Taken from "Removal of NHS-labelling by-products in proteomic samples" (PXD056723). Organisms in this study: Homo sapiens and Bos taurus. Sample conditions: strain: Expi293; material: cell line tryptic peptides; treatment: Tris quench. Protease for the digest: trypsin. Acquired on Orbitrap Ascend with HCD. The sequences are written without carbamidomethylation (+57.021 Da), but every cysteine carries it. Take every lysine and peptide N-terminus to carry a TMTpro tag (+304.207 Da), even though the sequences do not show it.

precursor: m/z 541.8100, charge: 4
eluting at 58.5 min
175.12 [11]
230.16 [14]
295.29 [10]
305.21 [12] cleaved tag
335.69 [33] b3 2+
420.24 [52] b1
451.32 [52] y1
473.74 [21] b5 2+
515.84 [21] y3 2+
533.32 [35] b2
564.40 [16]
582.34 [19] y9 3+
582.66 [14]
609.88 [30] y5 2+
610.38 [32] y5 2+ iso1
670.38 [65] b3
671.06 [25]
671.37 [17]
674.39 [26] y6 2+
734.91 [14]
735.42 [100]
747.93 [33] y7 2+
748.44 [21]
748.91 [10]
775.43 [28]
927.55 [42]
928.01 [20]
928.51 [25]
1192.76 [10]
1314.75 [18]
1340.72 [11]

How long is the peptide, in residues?
Length: 10 residues.

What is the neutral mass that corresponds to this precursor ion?
First m/z − 1.00728, then × 4: 2163.211 Da.

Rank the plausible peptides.
DLHFEGMFKK, probability 0.99